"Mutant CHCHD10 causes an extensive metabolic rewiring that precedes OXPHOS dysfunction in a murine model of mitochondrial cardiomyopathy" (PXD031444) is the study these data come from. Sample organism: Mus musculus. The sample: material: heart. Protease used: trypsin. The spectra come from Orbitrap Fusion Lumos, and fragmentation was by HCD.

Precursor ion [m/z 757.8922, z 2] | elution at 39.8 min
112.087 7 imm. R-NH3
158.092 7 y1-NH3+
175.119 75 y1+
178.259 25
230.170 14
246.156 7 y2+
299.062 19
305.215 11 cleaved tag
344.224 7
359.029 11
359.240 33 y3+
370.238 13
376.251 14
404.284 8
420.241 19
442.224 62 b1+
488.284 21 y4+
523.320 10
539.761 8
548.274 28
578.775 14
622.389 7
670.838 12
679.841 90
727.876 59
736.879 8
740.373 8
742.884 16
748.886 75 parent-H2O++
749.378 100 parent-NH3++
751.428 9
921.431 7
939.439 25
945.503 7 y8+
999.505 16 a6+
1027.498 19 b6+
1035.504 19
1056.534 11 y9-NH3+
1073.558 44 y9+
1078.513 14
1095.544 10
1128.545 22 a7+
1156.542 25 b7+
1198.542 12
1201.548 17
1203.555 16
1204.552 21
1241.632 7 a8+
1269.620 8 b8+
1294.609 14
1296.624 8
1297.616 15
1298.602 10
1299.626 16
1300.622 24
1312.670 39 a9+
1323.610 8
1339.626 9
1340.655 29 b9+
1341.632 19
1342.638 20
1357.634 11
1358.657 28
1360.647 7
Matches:
1. [TMTpro]-DQSLQEELAR and a sodium ion in place of a proton (+21.982 Da), position not fixed by the fragments 90%
Taxon: Mus musculus; Measured neutral mass: 1513.770 Da